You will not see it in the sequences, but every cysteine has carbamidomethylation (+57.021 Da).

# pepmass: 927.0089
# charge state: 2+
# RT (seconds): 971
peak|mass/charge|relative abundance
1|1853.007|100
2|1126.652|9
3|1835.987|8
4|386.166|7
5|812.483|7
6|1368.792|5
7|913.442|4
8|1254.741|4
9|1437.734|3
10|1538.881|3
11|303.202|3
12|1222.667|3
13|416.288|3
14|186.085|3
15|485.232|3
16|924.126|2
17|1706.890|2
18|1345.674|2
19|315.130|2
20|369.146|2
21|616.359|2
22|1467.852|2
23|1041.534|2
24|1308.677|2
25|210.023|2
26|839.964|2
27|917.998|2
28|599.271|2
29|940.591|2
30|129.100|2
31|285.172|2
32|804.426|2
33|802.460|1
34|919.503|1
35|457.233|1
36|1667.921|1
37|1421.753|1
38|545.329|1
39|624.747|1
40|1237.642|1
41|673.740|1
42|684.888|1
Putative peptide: NAEAVNKGEKPVAELGVK (prob. 99%)
Modified residues: none; Chemical formula: C80H137N23O27; Precursor mass error: -1.2 ppm; Cleavages seen: 14 of 17; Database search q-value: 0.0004; Residues whose order the peaks leave open: N1-A2, G8-E9, P11-V12
Assignments:
186.09 b2
303.20 y3
315.13 b3
369.15 b4-17
386.17 b4
416.29 y4
485.23 b5
545.33 y5
599.27 b6
616.36 y6
684.89 y13^2+
804.43 b16^2+
812.48 y8
913.44 b9
918.00 precursor-18^2+
940.59 y9
1041.53 b10
1126.65 y11
1237.64 b12
1254.74 y12
1308.68 b13
1368.79 y13
1437.73 b14
1467.85 y14
1538.88 y15
1667.92 y16
1706.89 b17
1853.01 precursor

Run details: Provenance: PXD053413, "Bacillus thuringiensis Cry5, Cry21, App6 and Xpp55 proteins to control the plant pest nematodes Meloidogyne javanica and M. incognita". The sample was sourced from Bacillus thuringiensis. Protease for the digest: trypsin. Spectra were acquired on TripleTOF 6600.